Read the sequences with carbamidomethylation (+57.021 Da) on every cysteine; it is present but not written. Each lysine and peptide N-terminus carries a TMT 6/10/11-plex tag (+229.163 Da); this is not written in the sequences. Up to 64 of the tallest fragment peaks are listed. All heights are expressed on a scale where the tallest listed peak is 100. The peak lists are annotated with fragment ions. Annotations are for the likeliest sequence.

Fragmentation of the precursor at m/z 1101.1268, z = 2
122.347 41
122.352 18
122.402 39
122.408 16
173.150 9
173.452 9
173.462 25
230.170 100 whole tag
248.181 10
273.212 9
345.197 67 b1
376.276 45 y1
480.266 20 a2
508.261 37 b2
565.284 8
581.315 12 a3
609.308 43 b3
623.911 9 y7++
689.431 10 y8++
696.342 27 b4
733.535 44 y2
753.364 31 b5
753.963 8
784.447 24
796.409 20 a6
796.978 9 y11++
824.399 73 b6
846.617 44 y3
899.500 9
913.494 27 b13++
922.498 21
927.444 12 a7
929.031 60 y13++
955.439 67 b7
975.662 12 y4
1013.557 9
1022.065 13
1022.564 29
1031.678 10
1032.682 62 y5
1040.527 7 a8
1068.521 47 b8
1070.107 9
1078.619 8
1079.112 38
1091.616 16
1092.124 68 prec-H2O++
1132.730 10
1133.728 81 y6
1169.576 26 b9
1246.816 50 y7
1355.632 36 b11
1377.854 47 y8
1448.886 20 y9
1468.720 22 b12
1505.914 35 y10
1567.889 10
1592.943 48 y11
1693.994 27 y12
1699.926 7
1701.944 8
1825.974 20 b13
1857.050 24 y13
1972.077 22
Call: DYTSGAMLTGELKK
Est. probability: 99%
Formula: C89[13C]12H168N19[15N]3O29S | Mass error: +0.4 ppm | Share of listed intensity explained: 76% | Bond coverage: 13 of 13 | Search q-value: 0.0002 | Taxon: Homo sapiens | Precursor neutral mass: 2200.239 Da | Order not shown by the fragments: none

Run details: Sample origin: Homo sapiens. Sperm proteins digested with trypsin; label-free LC-MS/MS proteomics and analysis of lysine modifications (trimethyl, butyryl, propionyl, malonyl). Conditions of this sample: material: sperm from semen; clinical group: normal. Enzymatic digestion was performed using trypsin. Run on Orbitrap Fusion, fragmented with HCD.